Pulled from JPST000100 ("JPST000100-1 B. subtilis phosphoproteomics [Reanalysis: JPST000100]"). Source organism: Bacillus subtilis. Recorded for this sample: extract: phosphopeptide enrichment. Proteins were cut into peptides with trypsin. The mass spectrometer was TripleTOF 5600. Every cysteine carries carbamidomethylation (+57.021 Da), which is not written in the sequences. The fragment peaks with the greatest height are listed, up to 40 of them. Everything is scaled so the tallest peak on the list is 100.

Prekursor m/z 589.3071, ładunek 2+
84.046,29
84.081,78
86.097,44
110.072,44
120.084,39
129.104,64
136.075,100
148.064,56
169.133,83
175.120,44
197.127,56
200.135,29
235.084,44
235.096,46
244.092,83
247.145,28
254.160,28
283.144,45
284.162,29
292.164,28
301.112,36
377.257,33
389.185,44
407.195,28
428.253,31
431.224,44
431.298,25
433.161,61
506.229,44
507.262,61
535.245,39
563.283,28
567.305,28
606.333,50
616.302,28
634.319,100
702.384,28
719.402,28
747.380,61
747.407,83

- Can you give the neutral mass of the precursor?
  Evaluating 2 × (m/z − 1.00728) gives 1176.600 Da.

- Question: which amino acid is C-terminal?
  Glutamate (E).

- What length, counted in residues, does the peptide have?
  Number of residues: 11.

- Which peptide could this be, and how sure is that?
  KYDGAVLPVSE
ID confidence: 99%
Other possibilities: nothing close

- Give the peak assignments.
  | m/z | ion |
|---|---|
| 84.081 | K-NH3 immonium |
| 86.097 | L/I immonium |
| 136.075 | Y immonium |
| 235.096 | y2 |
| 244.092 | int. DGA |
| 284.162 | int. PVS |
| 292.164 | b2 |
| 389.185 | b3-H2O |
| 407.195 | b3 |
| 507.262 | b10-NH3 2+ |
| 535.245 | b5 |
| 616.302 | b6-H2O |
| 634.319 | b6 |
| 747.407 | b7 |

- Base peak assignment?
  mz=136.075; ion=Y immonium; description=the immonium ion of tyrosine